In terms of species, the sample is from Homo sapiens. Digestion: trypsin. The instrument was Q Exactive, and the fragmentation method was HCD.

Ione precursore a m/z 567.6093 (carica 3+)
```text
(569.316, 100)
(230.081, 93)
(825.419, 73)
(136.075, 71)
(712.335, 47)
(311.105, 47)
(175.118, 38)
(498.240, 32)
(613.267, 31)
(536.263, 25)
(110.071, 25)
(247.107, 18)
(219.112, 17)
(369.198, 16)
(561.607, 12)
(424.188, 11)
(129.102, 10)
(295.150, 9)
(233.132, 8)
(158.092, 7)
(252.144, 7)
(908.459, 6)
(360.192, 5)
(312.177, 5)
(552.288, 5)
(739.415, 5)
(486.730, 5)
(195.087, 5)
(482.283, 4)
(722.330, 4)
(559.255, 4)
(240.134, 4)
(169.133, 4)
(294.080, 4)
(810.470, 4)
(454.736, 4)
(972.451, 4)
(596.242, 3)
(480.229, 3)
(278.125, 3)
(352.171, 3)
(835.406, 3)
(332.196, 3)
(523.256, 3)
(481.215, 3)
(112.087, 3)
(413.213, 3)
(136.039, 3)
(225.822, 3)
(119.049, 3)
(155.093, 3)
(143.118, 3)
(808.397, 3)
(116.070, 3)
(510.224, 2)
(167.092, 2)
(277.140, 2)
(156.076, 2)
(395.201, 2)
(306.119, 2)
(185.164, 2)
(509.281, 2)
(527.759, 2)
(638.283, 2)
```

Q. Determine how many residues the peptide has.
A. It has 17 residues.

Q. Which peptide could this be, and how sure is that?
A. EKSEDSSGAAGLSGLHR (secure, 99%)

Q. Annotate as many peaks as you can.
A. 175.118 y1, 312.177 y2, 482.283 y4, 569.316 y5, 739.415 y7, 810.470 y8, 722.330 y15²⁺, 510.224 b11²⁺, 158.092 y1-NH3, 295.150 y2-NH3, 233.132 y4-NH3²⁺, 552.288 y5-NH3, 240.134 b2-H2O, 561.607 parent-H2O³⁺, 395.201 int. SGLH, 110.071 Imm-H, 112.087 Imm-R-NH3

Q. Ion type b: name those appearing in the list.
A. b11.